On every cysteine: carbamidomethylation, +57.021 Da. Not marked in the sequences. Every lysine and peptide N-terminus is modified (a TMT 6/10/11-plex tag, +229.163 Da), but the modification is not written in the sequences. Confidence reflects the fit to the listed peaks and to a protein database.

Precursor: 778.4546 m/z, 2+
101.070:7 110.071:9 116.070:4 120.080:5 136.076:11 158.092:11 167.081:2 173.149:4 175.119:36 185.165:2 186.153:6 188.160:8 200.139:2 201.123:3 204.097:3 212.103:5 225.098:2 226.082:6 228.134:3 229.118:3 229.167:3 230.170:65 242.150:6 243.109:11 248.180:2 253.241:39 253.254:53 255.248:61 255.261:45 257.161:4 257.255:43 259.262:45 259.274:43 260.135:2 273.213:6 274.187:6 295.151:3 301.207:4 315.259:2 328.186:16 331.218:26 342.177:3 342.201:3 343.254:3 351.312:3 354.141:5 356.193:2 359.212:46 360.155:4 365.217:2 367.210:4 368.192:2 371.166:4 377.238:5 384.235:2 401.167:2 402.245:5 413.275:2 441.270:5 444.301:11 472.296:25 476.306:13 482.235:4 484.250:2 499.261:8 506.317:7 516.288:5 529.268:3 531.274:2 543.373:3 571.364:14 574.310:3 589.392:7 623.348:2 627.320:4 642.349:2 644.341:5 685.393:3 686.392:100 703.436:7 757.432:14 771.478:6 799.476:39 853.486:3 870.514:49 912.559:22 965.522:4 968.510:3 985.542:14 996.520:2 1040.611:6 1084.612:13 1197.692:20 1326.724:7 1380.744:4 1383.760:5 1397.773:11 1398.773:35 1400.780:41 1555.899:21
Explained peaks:
y1+	175.12
y2+	274.19
y3+	402.25
y4+	516.29
y5+	644.34
y6+	757.43
y7+	870.51
y8+	985.54
y9+	1084.61
y10+	1197.69
b1+	359.21
b2+	472.30
b3+	571.36
b4+	686.39
b5+	799.48
b6+	912.56
b7+	1040.61
y1-NH3+	158.09
y2-NH3+	257.16
y3-H2O+	384.24
y4-NH3+	499.26
y5-NH3+	627.32
y7-NH3+	853.49
y8-NH3+	968.51
a1+	331.22
a2+	444.30
a3+	543.37
a5+	771.48
precursor+	1555.90
int(LVD)	328.19
int(NQV)	342.18
int(DIL)	342.20
int(LQN)	356.19
int(QNQ)	371.17
int(LVDI)	441.27
int(LQNQ)	484.25
imm. Q	101.07
intact tag	230.17
Possible peptides: {"ELVDILQNQVR": 0.99}
Modifications: only the fixed ones | Theoretical neutral mass: 1554.8932 Da | Backbone bonds with an ion: 10 of 10 | Measured neutral mass: 1554.895 Da | Residues whose order the peaks leave open: none

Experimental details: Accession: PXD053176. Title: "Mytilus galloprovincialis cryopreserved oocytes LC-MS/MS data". Sample species: Mytilus galloprovincialis. Sample conditions: material: oocytes; multiplexed conditions: seawater control, DMSO 1.5 M, ethylene glycol 1.5 M, each cryoprotectant with flash freezing or monitored slow freezing; fraction: 5. For digestion, trypsin was used. Note that the instrument was LTQ Orbitrap Elite.